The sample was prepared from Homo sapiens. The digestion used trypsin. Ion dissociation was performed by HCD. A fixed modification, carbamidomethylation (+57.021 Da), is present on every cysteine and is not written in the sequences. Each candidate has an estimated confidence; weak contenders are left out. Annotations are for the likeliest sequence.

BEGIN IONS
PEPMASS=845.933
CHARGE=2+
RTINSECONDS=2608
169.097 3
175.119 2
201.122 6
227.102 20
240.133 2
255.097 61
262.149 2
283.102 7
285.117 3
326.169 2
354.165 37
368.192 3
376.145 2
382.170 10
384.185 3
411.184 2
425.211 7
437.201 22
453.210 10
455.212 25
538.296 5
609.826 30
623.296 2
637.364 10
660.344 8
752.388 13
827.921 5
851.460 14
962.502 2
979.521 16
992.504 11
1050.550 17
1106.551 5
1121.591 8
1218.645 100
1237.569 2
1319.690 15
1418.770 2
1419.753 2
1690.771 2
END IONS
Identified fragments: y1 +R = 175.119; y2 +S = 262.149; y3 +Y = 425.211; y4 +L = 538.296; y5 +V = 637.364; y6 +D = 752.388; y7 +V = 851.460; y8 +Q = 979.521; y9 +A = 1050.550; y10 +A = 1121.591; y11 +P = 1218.645; y11++ = 609.826; y12 +T = 1319.690; y12++ = 660.344; y13 +V = 1418.770; y8-NH3 = 962.502; b2-H2O = 255.097; b3-H2O = 354.165; b4-H2O = 455.212; b6-H2O = 623.296; internal PA = 169.097; internal VT = 201.122; internal PAA = 240.133; internal PAAQ = 368.192
Plausible peptides:
  [+42.0106]-TEVTPAAQVDVLYSR (confident)
PTMs: acetylation on the N-terminus | Chemical formula: C74H119N19O26 | Share of listed intensity explained: 78% | Cleavages seen: 13 of 14 | Protein's organism: Homo sapiens | Precursor neutral mass: 1689.851 Da | Stretches of unproven order: T1-E2